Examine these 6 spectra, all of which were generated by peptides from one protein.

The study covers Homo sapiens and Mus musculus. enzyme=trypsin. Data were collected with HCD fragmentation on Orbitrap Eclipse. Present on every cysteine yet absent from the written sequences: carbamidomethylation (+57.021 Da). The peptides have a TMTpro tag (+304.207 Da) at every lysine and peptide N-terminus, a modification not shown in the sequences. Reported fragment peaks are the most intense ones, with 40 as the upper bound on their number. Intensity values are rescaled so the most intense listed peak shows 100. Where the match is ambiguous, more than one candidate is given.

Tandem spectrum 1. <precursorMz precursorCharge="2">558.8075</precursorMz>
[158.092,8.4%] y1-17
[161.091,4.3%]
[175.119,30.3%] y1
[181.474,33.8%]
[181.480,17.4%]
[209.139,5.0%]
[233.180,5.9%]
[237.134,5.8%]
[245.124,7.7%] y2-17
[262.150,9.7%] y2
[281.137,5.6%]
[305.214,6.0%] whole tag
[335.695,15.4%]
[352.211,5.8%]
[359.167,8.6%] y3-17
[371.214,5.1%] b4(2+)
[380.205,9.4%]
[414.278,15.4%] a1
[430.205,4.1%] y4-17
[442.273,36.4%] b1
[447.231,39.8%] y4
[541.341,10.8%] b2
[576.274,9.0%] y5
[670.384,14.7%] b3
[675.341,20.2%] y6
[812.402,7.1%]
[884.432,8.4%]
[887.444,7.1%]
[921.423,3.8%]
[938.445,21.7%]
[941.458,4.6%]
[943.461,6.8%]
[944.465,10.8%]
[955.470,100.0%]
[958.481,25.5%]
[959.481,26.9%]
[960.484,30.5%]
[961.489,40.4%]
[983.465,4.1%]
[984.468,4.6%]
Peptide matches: {"HVEANSR": "99%"}

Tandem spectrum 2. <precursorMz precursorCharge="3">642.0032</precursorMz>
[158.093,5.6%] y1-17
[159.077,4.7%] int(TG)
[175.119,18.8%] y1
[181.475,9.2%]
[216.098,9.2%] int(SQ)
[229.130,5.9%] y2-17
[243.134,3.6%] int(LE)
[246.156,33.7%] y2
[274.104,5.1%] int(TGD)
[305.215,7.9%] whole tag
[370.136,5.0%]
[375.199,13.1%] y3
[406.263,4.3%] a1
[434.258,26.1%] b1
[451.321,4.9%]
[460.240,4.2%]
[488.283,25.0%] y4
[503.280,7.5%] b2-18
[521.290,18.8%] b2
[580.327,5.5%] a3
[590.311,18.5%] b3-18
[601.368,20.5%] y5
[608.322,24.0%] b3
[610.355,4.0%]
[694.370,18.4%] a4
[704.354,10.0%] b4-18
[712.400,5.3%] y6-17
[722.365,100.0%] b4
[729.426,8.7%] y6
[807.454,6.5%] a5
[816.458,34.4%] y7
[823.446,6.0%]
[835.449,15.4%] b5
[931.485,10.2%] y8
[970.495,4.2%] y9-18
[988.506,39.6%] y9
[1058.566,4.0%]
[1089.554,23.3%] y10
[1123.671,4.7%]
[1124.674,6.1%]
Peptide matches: {"ESSNLTGDSQILEAR": "99%"}

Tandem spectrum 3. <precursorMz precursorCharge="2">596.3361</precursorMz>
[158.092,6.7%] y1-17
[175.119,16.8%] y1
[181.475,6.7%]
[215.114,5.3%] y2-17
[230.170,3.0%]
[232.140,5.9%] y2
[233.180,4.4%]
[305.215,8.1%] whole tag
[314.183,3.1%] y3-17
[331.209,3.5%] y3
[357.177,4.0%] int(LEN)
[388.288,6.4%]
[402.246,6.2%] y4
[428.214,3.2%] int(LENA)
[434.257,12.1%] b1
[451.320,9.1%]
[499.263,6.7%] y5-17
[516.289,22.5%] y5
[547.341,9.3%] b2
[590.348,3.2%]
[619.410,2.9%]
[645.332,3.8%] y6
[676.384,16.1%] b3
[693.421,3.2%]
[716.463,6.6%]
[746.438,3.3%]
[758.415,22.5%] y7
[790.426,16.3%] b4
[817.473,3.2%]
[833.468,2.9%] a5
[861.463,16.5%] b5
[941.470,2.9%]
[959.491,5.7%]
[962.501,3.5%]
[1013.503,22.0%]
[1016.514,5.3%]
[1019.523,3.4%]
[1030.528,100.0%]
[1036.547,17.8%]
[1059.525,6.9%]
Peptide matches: {"ELENAVGR": "99%"}

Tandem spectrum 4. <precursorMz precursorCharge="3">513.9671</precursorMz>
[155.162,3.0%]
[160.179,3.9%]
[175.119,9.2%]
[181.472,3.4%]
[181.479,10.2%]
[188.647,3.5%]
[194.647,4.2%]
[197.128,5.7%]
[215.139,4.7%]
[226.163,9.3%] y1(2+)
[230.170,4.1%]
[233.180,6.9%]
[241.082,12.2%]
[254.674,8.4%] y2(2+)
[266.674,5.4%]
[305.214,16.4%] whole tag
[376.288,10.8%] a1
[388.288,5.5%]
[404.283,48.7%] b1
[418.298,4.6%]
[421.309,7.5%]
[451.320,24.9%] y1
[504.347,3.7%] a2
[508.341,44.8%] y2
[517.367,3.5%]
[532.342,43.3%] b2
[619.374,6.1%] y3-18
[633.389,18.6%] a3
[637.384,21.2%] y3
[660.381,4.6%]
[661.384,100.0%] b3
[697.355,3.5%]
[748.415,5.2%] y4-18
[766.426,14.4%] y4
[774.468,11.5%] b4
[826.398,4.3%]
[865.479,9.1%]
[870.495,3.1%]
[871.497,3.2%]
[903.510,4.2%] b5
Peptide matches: {"VQEIEEGK": "99%"}

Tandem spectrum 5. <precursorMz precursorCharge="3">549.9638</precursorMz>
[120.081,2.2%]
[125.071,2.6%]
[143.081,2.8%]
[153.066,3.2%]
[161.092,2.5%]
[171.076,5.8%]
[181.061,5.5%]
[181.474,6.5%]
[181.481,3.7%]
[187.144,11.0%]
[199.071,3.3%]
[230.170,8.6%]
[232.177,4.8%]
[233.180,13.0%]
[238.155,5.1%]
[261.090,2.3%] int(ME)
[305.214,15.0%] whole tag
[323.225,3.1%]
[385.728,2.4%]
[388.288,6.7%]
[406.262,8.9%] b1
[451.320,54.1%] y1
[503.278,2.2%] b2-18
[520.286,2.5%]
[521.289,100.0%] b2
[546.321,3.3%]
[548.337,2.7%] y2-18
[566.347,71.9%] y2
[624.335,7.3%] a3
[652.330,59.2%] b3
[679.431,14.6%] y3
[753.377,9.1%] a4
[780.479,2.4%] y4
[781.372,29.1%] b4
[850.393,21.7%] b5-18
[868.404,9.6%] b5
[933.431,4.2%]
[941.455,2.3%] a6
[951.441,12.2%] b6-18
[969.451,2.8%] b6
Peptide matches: {"TDMESTLDK": "99%"}

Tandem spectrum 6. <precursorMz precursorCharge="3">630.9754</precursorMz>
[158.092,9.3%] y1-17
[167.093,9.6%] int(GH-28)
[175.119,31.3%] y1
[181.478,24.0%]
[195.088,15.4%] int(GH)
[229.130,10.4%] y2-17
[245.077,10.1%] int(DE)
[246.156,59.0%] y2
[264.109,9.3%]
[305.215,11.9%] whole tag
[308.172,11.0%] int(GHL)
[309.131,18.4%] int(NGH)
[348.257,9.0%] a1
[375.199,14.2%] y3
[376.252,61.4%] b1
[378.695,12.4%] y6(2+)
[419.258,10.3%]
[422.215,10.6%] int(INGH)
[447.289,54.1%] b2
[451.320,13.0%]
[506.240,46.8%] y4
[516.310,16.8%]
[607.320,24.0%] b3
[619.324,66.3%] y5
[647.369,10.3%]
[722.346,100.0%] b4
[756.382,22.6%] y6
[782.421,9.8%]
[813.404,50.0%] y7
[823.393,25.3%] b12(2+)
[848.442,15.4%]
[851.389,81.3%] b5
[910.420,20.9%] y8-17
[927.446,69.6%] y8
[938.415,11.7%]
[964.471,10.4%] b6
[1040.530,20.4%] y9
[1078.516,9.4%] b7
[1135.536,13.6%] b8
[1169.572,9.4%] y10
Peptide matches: {"AACDEINGHLMEAR": "99%"}

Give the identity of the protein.
Nesprin-1 (Syne1, Q6ZWR6, Mus musculus).